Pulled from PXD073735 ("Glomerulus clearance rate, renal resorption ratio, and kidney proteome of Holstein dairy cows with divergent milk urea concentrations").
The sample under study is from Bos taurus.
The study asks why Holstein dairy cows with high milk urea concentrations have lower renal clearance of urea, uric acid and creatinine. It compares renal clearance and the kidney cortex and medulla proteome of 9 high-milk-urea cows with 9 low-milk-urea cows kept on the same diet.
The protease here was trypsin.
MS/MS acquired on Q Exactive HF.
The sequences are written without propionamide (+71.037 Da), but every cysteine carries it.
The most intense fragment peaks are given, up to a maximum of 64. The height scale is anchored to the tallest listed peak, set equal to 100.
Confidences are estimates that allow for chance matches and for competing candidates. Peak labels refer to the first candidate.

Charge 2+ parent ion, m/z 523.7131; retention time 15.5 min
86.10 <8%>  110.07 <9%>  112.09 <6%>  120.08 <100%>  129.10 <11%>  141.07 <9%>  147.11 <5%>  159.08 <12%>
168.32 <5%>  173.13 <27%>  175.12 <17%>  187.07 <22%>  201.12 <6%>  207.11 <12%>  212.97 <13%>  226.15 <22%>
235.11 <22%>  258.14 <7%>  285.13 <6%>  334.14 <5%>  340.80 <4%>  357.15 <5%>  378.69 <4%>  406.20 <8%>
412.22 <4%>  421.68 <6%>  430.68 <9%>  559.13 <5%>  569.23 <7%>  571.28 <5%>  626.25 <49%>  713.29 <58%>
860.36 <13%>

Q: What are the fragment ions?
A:
112.09: R-NH3 immonium
120.08: F immonium
159.08: a2
175.12: y1
187.07: b2
207.11: int FS-CO
235.11: int FS
334.14: b3
357.15: y7 2+
406.20: y4
421.68: y8-H2O 2+
430.68: y8 2+
569.23: y5
626.25: y6
713.29: y7
860.36: y8

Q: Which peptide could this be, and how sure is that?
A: ADFSGM(diox)SSGR (strong)